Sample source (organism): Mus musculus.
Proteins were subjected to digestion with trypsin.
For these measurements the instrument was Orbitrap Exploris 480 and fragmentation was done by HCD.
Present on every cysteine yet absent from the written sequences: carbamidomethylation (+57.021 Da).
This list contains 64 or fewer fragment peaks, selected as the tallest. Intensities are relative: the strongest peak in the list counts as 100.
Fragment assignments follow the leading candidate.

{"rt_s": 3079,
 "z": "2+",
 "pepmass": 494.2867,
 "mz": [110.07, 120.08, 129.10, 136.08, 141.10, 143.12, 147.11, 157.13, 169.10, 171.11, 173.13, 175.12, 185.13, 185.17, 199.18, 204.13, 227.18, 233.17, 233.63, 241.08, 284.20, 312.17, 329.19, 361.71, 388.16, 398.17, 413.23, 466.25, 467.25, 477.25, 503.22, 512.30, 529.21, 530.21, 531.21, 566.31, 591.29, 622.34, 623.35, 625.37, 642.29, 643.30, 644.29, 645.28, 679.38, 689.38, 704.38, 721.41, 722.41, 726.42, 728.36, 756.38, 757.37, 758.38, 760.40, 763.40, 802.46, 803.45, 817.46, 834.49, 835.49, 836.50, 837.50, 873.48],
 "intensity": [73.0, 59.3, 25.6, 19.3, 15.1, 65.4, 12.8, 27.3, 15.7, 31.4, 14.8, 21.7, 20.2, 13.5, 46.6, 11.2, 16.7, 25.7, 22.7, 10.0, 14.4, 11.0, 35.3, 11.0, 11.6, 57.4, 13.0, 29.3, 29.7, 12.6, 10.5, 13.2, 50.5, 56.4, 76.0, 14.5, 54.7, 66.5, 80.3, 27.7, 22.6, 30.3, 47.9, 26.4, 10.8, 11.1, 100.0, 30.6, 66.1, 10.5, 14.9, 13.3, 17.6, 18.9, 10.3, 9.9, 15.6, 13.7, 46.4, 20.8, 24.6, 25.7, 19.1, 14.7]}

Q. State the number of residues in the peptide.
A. It has 9 residues.

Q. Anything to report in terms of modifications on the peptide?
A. No, none to report.

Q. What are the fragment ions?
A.
mz,ion
704.38,y6+
143.12,a2+
591.29,y5+
817.46,y7+
171.11,b2+
129.10,y1-H2O+
284.20,b3+
147.11,y1+
477.25,y4+
204.13,y2+

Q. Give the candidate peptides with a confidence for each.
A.
  GLILNCLGK - 0.99

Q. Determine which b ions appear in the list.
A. b2 and b3.

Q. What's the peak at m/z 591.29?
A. m/z 591.29 is labelled y5+, which refers to the last 5 residues (NCLGK), charge 1+.

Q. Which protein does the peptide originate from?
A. N-alpha-acetyltransferase 16, NatA auxiliary subunit (Naa16, Q9DBB4), residues 53 to 61.